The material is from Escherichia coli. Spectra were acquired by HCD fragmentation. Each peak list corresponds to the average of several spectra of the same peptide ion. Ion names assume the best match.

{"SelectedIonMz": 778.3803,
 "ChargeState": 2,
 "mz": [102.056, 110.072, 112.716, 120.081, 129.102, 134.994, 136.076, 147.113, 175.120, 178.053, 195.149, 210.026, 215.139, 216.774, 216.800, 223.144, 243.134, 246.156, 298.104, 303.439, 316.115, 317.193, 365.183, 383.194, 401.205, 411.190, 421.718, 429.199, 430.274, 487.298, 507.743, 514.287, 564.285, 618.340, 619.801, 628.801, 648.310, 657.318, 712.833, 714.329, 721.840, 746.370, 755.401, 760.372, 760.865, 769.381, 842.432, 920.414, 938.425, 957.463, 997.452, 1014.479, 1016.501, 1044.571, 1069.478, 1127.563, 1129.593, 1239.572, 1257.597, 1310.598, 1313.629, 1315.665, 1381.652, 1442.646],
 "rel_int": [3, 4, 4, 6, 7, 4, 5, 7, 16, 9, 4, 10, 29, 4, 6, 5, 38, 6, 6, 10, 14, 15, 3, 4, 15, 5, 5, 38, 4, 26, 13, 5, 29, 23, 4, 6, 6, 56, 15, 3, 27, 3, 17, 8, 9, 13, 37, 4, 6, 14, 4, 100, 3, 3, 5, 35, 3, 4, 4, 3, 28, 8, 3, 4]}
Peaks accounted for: y1 (175.120); y2 (246.156); y3 (317.193); y4 (430.274); y5 (487.298); y6 (618.340); y7 (755.401); y8 (842.432); y8++ (421.718); y9 (957.463); y10 (1014.479); y10++ (507.743); y11 (1127.563); y11++ (564.285); y12++ (628.801); y13 (1313.629); y13++ (657.318); y14++ (721.840); b2 (243.134); b4 (429.199); b7 (714.329); b9 (938.425); b10 (1069.478); b12 (1239.572); b13 (1310.598); b14 (1381.652); y10-NH3 (997.452); y12-H2O++ (619.801); y13-H2O++ (648.310); y14-H2O++ (712.833); b4-H2O (411.190); b9-H2O (920.414); a2 (215.139); a4 (401.205); p-H2O++ (769.381); EGE-H2O internal (298.104); EGE internal (316.115); imm. E (102.056); imm. H (110.072)
Putative peptide: IEGEIGDSHMGLAAR
Est. probability: 0.99
Molecular formula: C64H106N20O23S
Calculated mass: 1554.7460 Da
Protein: Protein RecA (recA, P0A7G6)
Species: Escherichia coli